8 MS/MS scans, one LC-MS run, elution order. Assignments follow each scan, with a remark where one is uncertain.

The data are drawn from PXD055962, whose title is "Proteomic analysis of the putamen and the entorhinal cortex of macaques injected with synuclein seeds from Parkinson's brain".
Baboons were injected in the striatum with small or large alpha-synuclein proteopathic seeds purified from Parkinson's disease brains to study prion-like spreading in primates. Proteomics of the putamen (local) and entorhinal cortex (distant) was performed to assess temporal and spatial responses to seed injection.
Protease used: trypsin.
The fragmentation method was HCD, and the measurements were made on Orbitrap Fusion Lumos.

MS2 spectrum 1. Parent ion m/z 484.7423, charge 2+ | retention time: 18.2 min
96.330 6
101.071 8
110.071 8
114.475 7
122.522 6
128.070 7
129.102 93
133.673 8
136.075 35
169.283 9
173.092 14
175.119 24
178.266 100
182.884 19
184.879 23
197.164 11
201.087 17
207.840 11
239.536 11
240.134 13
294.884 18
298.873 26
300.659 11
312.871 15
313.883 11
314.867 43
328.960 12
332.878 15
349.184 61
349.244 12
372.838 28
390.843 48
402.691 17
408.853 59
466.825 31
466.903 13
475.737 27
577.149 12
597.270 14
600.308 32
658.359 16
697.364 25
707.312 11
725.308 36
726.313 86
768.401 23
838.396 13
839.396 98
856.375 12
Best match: AEAPPAGAER, probability 0.90
Assignments:
173.092 a2
175.119 y1
201.087 b2
300.659 y6 2+
349.184 y7 2+
475.737 parent-H2O 2+
600.308 y6
697.364 y7
768.401 y8

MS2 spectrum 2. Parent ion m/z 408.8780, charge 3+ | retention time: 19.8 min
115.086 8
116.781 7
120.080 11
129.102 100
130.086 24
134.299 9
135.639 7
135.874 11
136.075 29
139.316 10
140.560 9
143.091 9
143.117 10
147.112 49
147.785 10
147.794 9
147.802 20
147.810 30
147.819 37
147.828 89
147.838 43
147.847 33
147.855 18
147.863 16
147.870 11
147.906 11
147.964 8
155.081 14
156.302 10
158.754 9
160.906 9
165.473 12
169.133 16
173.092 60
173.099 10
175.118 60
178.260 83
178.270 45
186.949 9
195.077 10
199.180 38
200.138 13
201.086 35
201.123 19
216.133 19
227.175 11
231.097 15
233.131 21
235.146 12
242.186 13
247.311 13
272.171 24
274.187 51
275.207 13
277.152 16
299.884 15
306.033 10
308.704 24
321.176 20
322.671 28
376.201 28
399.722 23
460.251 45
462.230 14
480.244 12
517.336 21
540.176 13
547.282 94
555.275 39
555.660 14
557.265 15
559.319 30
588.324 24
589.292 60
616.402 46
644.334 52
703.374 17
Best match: SKYTTPSGEVR, probability 0.99
Assignments:
136.075 Y immonium
175.118 y1
216.133 b2
274.187 y2
322.671 y6 2+
460.251 y4
462.230 b4-H2O
480.244 b4
547.282 y5
644.334 y6

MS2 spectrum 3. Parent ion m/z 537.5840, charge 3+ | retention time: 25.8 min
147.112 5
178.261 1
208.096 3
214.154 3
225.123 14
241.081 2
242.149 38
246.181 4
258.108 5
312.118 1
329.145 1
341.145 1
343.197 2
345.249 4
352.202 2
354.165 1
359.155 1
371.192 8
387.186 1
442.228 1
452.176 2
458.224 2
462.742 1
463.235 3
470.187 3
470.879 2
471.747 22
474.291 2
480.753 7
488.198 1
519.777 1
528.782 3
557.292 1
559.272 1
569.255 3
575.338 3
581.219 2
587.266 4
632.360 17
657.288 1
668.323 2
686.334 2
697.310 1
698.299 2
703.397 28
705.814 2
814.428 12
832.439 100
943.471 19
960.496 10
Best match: LSPNDEDIHTANER, probability 0.60; else TEQEVVEGM[Oxidation]DISTR picked at isotope +1, probability 0.20
The evidence is split between these peptides.
Assignments for the first candidate:
470.879 y12 3+
657.288 y11 2+
697.310 y12-NH3 2+
705.814 y12 2+
Likely co-fragmented peptide: IQEAGTEVVK, 2+, precursor 537.29. Ions: y1 147.112, b2 242.149, y2 246.181, y3 345.249, b3 371.192, b4 442.228, y4 474.291, y5 575.338, y6 632.360, y7 703.397, y8 832.439, y9 960.496

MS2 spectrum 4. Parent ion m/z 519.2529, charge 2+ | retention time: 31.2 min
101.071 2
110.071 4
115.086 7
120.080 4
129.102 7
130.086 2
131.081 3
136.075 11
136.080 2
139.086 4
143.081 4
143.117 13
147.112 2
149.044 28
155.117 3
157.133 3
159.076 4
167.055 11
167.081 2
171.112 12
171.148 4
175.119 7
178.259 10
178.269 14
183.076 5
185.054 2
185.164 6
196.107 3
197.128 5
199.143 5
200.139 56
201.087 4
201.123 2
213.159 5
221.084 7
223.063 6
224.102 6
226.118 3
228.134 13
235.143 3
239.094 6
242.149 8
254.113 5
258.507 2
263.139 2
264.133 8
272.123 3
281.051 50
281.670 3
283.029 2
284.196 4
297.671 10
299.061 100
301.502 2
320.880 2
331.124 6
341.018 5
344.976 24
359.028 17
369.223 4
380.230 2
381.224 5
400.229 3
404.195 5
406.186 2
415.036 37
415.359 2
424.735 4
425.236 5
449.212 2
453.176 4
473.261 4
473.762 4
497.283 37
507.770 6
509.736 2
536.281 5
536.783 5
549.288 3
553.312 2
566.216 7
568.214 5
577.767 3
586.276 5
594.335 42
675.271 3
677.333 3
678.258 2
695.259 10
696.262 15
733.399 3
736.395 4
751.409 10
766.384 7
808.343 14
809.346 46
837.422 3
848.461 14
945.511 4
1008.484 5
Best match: [Acetyl]-ASAGDPPAGPR, probability 0.90
Assignments:
175.119 y1
183.076 b2-H2O
201.087 b2
254.113 b3-H2O
272.123 b3
297.671 y6 2+
400.229 y4
497.283 y5
594.335 y6
766.384 y8
837.422 y9

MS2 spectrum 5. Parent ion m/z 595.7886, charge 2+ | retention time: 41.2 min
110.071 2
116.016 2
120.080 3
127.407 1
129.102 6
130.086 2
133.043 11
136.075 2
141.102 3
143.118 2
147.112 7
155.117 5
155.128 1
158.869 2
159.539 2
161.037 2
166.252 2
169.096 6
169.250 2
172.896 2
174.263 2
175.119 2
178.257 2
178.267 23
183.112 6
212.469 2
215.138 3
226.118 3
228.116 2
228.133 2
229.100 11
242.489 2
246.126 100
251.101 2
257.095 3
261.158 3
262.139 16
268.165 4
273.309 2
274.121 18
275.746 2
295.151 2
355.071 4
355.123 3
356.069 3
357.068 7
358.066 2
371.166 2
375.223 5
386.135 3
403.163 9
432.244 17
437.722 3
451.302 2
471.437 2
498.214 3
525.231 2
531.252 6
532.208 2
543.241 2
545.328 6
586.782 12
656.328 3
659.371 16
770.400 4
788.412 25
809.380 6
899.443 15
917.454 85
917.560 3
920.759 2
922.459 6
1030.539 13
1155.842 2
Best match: C[Carbamidomethyl]LEENLGIDK, probability 0.99
Assignments:
129.102 y1-H2O
130.086 y1-NH3
133.043 a1
147.112 y1
228.133 internal NL
246.126 a2
262.139 y2
274.121 b2
375.223 y3
403.163 b3
432.244 y4
532.208 b4
545.328 y5
586.782 parent-H2O 2+
659.371 y6
770.400 y7-H2O
788.412 y7
899.443 y8-H2O
917.454 y8
1030.539 y9

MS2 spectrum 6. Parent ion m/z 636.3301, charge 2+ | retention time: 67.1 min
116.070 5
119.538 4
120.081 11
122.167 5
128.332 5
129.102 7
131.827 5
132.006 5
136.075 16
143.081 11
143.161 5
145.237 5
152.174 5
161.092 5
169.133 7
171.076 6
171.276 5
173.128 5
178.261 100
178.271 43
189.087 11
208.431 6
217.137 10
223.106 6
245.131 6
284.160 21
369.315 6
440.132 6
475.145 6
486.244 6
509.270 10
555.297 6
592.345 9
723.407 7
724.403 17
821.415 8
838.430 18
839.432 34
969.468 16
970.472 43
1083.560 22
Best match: TSIIDFTVTM[Oxidation]K, probability 0.60
Assignments:
120.081 F immonium
129.102 y1-H2O
161.092 a2
171.076 b2-H2O
189.087 b2
284.160 b3-H2O
970.472 y8
1083.560 y9
Likely co-fragmented peptide: STLMDTLFNTK, 2+, precursor 635.82. Ions: y4 509.270, y6 723.407, y7 838.430, y8 969.468

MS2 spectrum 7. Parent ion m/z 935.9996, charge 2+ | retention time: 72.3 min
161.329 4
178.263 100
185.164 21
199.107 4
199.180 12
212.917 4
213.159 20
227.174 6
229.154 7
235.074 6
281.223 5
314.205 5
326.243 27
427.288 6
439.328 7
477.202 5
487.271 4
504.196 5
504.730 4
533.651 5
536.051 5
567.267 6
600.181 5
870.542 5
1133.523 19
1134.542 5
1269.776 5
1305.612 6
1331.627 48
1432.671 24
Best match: VILITPTPLC[Carbamidomethyl]ETAWEK, probability 0.90
Assignments:
185.164 a2
199.107 internal TP
199.180 internal IL-CO
213.159 b2
227.174 internal IL
326.243 b3
439.328 b4
567.267 y9 2+
1133.523 y9
1331.627 y11
1432.671 y12

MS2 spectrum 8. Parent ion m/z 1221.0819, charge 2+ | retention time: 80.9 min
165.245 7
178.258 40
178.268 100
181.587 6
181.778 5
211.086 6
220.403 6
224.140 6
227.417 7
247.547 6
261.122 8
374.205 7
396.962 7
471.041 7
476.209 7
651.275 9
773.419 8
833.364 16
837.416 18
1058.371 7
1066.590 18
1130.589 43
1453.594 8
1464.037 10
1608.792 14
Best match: SQEDPYLSIYDPPVPDFAIM[Oxidation]K, probability 0.60
Assignments:
374.205 internal PYL
773.419 y7-CH4SO
833.364 b7
837.416 y7
1066.590 y10-CH4SO
1130.589 y10
1608.792 y14